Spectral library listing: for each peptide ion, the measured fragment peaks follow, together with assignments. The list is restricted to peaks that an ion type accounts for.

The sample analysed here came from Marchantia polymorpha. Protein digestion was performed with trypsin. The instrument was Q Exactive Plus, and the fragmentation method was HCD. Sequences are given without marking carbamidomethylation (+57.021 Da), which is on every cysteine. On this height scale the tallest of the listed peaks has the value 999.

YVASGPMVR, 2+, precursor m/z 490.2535
104.0532	44	imm(M)
112.0873	17	imm(R-NH3)
136.0755	999	imm(Y)
155.0812	18	internal GP
175.1187	106	y1
235.1438	587	a2
263.1386	156	b2
334.1753	17	b3
502.2793	35	y4
559.3015	78	y5
646.3329	163	y6
699.3630	28	y7-H2O
717.3702	676	y7
Reliability: 99%

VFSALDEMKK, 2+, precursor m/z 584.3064
102.0551	58	imm(E)
120.0807	674	imm(F)
129.1020	294	y1-H2O
130.0860	121	y1-NH3
131.0811	47	internal SA-CO
147.1126	180	y1
159.0762	42	internal SA
207.1118	34	internal FS-CO
219.1487	945	a2
235.1067	56	internal FS
245.0759	43	internal DE
247.1435	328	b2
260.1425	47	internal MK
275.2067	75	y2
306.1429	35	internal FSA
316.1643	40	b3-H2O
334.1763	61	b3
358.1587	43	internal LDE
406.2473	50	y3
461.2386	118	y8^2
525.7660	43	y9-H2O^2
534.7722	183	y9^2
650.3152	147	y5
763.4004	171	y6
834.4344	162	y7
903.4576	33	y8-H2O
921.4680	999	y8
1068.5367	178	y9
Reliability: 99%

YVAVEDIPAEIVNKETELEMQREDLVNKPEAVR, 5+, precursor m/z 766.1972
136.0753	609	imm(Y)
143.1175	348	internal VA-CO
169.0966	36	internal PA
171.1123	261	internal VA
175.1181	33	y1
201.1227	115	internal VE-CO
229.1175	67	internal VE
235.1433	999	a2
245.0759	142	internal ED
263.1381	482	b2
286.1635	40	y5^2
298.1388	75	internal PAE
300.1543	58	internal AVE
334.1748	261	b3
344.1445	128	internal VED
358.1596	36	internal EDI
405.2487	53	a4
411.2260	56	internal IPAE
415.1808	235	internal AVED
433.2442	42	b4
513.3077	45	y9^2
571.3184	185	y5
813.4558	43	y7
843.4330	57	y21^3
876.4490	54	y22^3
914.1453	63	y23^3
957.1696	40	y24^3
957.4954	76	p^4
980.8450	68	y25^3
1007.5123	94	b18^2
1013.1843	998	y26^3
1050.8887	49	y27^3
1079.0514	43	y18^2
1089.2264	78	y28^3
1132.2344	148	y29^3
1143.5698	38	y19^2
1264.6479	59	y21^2
1314.1760	54	y22^2
Reliability: 99%

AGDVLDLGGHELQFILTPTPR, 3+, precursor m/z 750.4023
101.0709	168	a2
102.0551	79	imm(E)
120.0806	471	imm(F)
129.0653	136	b2
215.1386	88	internal LT
235.6388	71	y4^2
244.0919	761	b3
255.1447	96	y2-NH3
272.1235	75	internal GDV
315.1649	411	a4
343.1596	284	b4
381.1497	71	internal GGHE
428.2499	102	a5
456.2439	130	b5
470.2700	736	y4
571.3213	730	y5
589.2952	78	b12^2
653.3228	288	b13^2
684.4028	999	y6
726.8547	127	b14^2
783.4224	149	y14^2
797.4851	348	y7
839.9653	142	y15^2
888.9574	68	y16-NH3^2
897.4781	319	y16^2
944.5554	357	y8
954.0173	345	y17^2
1064.4885	112	b11
1072.6099	208	y9
1177.5814	177	b12
1185.7004	121	y10
1305.6359	224	b13
1314.7371	106	y11
1452.7031	132	b14
Reliability: 99%

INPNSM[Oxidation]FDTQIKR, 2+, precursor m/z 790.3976
175.1189	192	y1
211.1066	54	b2-NH3
212.1028	172	internal NP
228.1323	221	b2
299.1346	72	internal PNS
571.2848	58	y9^2
628.3060	55	y10^2
644.8344	345	y11-CH4SO^2
667.8184	92	y11-H2O^2
668.3270	208	y11-NH3^2
676.8339	999	y11^2
708.2589	61	internal PNSM[Oxidation]FD
725.3371	82	y12-NH3^2
760.4238	77	y6
907.4885	148	y7
1077.5670	51	y9-CH4SO
1141.5594	101	y9
1288.6627	97	y11-CH4SO
1352.6472	125	y11
Reliability: 99%

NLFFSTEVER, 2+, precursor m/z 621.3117
120.0806	464	imm(F)
158.0918	13	y1-NH3
175.1184	121	y1
200.1386	999	a2
211.1069	16	b2-NH3
228.1334	408	b2
233.1639	33	internal LF-CO
261.1581	28	internal LF
267.1482	92	internal FF-CO
287.1335	11	y2-NH3
295.1443	32	internal FF
304.1605	26	y2
308.1569	11	y5-H2O^2
347.2063	12	a3
357.1902	44	b3-H2O
358.1737	40	b3-NH3
375.2012	356	b3
386.2023	11	y3-NH3
403.2287	66	y3
532.2711	40	y4
612.2999	12	p-H2O^2
633.3187	107	y5
702.3342	13	y6-H2O
720.3491	453	y6
849.4057	26	y7-H2O
850.3932	21	y7-NH3
867.4175	801	y7
996.4757	23	y8-H2O
1014.4851	913	y8
1127.5601	13	y9
Reliability: 99%